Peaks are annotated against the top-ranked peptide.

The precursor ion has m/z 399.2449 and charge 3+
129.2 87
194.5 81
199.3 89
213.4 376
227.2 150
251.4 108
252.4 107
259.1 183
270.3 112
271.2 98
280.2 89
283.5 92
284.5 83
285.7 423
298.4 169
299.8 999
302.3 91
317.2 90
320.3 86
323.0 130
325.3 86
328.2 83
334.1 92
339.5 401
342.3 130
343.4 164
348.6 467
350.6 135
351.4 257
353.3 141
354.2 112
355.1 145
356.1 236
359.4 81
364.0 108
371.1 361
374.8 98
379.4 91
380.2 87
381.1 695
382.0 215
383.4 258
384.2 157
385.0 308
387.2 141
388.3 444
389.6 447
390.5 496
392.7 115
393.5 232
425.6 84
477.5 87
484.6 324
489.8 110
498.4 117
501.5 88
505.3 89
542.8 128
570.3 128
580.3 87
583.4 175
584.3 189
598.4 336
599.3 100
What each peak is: 388.3 y3+ | 501.5 y4+ | 343.4 y6++ | 348.6 b6++ | 299.8 y5++ or b5++ | 598.4 y5+ or b5+
Suggested sequence: FHLISPLIQK
Certainty: about even
Other candidates: RVPSASPLIQK - less likely
Different peptides fit this precursor.

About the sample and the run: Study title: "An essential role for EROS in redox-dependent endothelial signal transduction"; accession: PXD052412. Sample origin: Homo sapiens. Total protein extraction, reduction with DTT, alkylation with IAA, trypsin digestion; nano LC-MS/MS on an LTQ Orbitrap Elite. Proteins were digested with trypsin. Which instrument and fragmentation? LTQ Orbitrap Elite and CID. Low-resolution MS/MS; allow 0.5 m/z on fragment masses.